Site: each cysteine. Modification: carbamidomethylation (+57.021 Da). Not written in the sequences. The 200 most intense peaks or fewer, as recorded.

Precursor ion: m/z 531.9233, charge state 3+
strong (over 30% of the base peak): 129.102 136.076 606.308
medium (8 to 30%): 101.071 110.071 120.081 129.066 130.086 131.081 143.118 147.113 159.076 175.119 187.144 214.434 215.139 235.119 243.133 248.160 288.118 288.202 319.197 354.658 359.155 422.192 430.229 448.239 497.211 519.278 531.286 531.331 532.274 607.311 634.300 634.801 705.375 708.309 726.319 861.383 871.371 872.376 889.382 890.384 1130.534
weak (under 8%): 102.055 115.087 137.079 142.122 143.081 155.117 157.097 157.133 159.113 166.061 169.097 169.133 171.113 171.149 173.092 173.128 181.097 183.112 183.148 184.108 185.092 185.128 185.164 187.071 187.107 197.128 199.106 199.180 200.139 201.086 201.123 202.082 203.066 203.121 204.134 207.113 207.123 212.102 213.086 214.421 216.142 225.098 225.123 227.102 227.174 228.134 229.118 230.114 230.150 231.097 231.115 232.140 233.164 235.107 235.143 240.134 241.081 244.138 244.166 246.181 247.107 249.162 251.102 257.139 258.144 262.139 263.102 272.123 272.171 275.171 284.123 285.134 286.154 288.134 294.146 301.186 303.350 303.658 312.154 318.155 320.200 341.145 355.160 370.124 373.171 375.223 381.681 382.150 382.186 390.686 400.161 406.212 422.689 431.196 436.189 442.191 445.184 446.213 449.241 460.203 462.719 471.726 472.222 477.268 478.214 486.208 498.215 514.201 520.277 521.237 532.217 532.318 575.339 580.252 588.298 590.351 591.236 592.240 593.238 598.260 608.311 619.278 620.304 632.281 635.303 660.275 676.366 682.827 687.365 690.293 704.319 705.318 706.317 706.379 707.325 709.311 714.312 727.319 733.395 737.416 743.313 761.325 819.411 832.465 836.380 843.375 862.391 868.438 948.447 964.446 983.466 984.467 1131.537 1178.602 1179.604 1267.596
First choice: GATPHFDYVSAEATK [0.99]
Modifications: none | Formula: C71H104N18O24 | Matched intensity: 61% | Bond coverage: 13 of 14 | Precursor neutral mass: 1592.748 Da | Residues whose order the peaks leave open: G1-A2
Annotation:
a(2) 101.071
imm(E) 102.055
imm(H) 110.071
imm(F) 120.081
b(2) 129.066
y(1)-H2O 129.102
y(1)-NH3 130.086
internal-SA-CO 131.081
imm(Y) 136.076
imm(Y) 13C 137.079
y(1) 147.113
internal-SA 159.076
internal-VS-CO 159.113
internal-VS-H2O 169.097
internal-TP-CO 171.113
internal-AT 173.092
internal-TP-H2O 181.097
internal-VS 187.107
internal-TP 199.106
internal-AE 201.086
internal-PH-CO 207.123
b(3)-H2O 212.102
b(3) 230.114
y(2)-H2O 230.150
b(3) 13C 231.115
internal-FD-CO 235.107
internal-PH 235.119
internal-VSA-H2O 240.134
y(2) 248.160
y(2) 13C 249.162
internal-HF-CO 257.139
internal-VSA 258.144
internal-FD 263.102
internal-AEA 272.123
internal-HF 285.134
internal-SAE 288.118
y(3)-H2O 301.186
y(6)++ 303.658
y(3) 319.197
y(3) 13C 320.200
b(7)-H2O++ 354.658
b(7)-H2O++ 13C 355.160
internal-SAEA 359.155
internal-AEAT 373.171
internal-PHF 382.186
internal-HFD 400.161
y(4)-H2O 430.229
b(8)-H2O++ 436.189
b(5)-H2O 446.213
y(4) 448.239
y(4) 13C 449.241
internal-PHFD 497.211
internal-PHFD 13C 498.215
y(5) 519.278
y(5) 13C 520.277
y(6)-H2O 588.298
y(6) 606.308
y(6) 13C 607.311
y(6) 13C2 608.311
y(11)++ 634.300
y(11)++ 13C 634.801
y(11)++ 13C2 635.303
internal-PHFDY 660.275
y(12)++ 682.827
y(7)-H2O 687.365
y(7) 705.375
y(7) 13C 706.379
b(7)-H2O 708.309
b(7)-H2O 13C 709.311
b(7) 726.319
b(7) 13C 727.319
a(8) 861.383
a(8) 13C 862.391
y(8) 868.438
b(8)-H2O 871.371
b(8)-H2O 13C 872.376
b(8) 889.382
b(8) 13C 890.384
y(9) 983.466
y(9) 13C 984.467
y(10) 1130.534
y(10) 13C 1131.537
y(11) 1267.596

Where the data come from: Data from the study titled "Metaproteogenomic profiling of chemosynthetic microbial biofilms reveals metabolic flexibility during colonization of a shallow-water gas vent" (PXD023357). Recorded for this sample: organism: microbial mat metagenome (Epsilon- and Gammaproteobacteria); material: filamentous microbial biofilm; setting: shallow-water marine gas vent, about 3 m depth; extract: total protein, Laemmli buffer and urea, in-gel trypsin digest; method: label-free nanoLC-MS/MS, C18, Q Exactive HF, data-dependent acquisition. The proteins were cleaved with trypsin.